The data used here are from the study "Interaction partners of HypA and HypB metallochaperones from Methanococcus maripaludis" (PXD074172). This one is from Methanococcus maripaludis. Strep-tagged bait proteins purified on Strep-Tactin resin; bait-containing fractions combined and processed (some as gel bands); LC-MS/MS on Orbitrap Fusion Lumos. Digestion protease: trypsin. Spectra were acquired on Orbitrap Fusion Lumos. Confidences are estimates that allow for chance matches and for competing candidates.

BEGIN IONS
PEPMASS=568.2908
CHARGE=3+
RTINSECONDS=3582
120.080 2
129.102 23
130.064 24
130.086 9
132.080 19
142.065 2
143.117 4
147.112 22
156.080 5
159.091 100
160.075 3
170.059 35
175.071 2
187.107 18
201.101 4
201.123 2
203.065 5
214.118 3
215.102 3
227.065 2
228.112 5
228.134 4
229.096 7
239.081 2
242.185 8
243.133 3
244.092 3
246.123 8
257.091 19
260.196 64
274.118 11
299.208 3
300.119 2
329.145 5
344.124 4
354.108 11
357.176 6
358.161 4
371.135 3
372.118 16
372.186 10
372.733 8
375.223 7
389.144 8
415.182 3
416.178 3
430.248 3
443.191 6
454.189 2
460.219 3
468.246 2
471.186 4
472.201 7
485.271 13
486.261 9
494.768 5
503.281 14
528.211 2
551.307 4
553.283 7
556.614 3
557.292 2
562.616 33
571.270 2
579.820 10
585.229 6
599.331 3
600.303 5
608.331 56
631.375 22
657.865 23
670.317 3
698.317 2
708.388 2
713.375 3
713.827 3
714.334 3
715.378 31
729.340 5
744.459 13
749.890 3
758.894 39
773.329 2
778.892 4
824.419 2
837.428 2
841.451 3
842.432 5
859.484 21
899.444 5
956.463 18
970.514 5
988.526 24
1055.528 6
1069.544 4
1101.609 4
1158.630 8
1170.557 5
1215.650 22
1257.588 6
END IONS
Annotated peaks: 129.102 (y1-H2O), 130.086 (y1-NH3), 147.112 (y1), 159.091 (imm W), 175.071 (internal-SD-CO), 187.107 (internal-DV-CO), 203.065 (internal-SD), 214.118 (internal-VGG), 215.102 (internal-DV), 228.134 (internal-GGL), 242.185 (y2-H2O), 243.133 (internal-LE), 244.092 (internal-QD), 246.123 (a2), 260.196 (y2), 274.118 (b2), 329.145 (internal-DVGG), 357.176 (internal-QDL), 358.161 (internal-LED), 371.135 (b3-H2O), 372.186 (internal-KQD), 372.733 (y6^2), 375.223 (y3), 389.144 (b3), 415.182 (internal-GLED), 430.248 (y7^2), 485.271 (y4-H2O), 494.768 (y8^2), 503.281 (y4), 551.307 (y9^2), 562.616 (p-NH3^3), 579.820 (y10^2), 599.331 (y11-H2O^2), 608.331 (y11^2), 631.375 (y5), 657.865 (y12^2), 713.827 (b13-NH3^2), 714.334 (b13-NH3^2 M+1), 715.378 (y13^2), 744.459 (y6), 749.890 (y14-H2O^2), 758.894 (y14^2), 859.484 (y7), 970.514 (y8-H2O), 988.526 (y8), 1101.609 (y9), 1158.630 (y10), 1215.650 (y11)
Sequence: WSDVGGLEDIKQDLK, 99%
Backbone bonds with an ion: 14 of 14 | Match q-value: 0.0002 | Precursor neutral mass: 1701.851 Da